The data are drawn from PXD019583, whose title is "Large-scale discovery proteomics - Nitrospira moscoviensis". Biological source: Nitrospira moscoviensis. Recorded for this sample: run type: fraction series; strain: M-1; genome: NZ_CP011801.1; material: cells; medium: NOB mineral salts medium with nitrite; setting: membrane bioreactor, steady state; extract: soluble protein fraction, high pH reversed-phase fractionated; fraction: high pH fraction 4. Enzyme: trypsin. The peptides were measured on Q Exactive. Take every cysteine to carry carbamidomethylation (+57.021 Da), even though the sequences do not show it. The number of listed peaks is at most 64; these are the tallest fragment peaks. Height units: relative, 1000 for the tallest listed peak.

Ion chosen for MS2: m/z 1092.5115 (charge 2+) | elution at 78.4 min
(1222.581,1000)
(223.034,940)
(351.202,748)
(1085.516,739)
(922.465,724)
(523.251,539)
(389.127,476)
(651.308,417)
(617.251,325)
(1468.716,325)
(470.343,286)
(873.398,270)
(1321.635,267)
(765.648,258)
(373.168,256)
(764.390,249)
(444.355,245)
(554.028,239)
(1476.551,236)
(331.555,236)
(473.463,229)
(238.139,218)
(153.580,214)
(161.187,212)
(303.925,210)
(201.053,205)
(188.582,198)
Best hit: LDSGEDVFVHYSALQGDGFK
Reliability: 99%
Chemical formula: C98H142N24O33
Monoisotopic mass: 2183.0171 Da
Explained intensity: 59%
Backbone bonds with an ion: 11 of 19
Organism: Nitrospira moscoviensis
Measured neutral mass: 2183.008 Da
Stretches of unproven order: L1-G4, E5-D6, S12-A13, G16-D17, G18-K20
Assignments:
  351.20 y3
  373.17 b4
  389.13 internal DSGE
  523.25 y5
  617.25 b6
  651.31 y6
  764.39 y7
  922.47 y9
  1085.52 y10
  1222.58 y11
  1321.64 y12
  1468.72 y13